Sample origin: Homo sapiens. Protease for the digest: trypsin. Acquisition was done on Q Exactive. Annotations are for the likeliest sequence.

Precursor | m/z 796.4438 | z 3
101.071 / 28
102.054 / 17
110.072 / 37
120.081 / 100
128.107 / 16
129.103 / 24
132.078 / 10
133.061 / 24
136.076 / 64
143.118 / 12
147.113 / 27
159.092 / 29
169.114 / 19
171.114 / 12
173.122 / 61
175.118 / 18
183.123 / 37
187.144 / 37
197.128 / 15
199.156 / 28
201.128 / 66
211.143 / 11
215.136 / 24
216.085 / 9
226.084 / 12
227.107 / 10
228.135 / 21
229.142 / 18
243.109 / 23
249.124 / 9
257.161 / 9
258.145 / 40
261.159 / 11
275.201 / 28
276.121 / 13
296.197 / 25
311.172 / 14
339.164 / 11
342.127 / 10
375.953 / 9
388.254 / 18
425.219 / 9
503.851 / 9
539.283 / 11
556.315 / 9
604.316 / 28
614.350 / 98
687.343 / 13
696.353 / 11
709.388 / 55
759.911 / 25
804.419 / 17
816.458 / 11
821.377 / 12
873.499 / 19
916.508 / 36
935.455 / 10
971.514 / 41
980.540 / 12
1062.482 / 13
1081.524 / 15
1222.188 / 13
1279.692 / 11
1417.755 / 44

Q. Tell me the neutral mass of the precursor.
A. Take the m/z, subtract 1.00728, multiply what remains by 3, and you get 2386.310 Da.

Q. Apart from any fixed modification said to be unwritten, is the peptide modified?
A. No, nothing to report.

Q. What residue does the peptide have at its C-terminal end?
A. Lysine [K].

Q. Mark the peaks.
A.
ion	m/z
imm(Q)	101.071
imm(E)	102.054
imm(H)	110.072
y1-H2O	129.103
y1	147.113
y2-H2O	257.161
y2-NH3	258.145
b3-H2O	296.197
DPE internal	342.127
y3	388.254
b5-NH3	539.283
b5	556.315
y10 2+	604.316
y5	614.350
y12 2+	709.388
y13 2+	759.911
y14 2+	816.458
y16 2+	916.508
y8	971.514
y17 2+	980.540
y12	1417.755

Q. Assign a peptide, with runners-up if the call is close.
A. VTINQSLLTPLHVEIDPEIQK (0.99)

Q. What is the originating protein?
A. Keratin, type II cytoskeletal 4 (KRT4, P19013), residues 112 to 132.

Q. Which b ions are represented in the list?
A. b5.

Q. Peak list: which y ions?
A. y1, y3, y5, y8, y10, y12, y13, y14, y16 and y17.

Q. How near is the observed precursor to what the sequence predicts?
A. Calculated m/z 796.4442 implies an error of -0.5 ppm.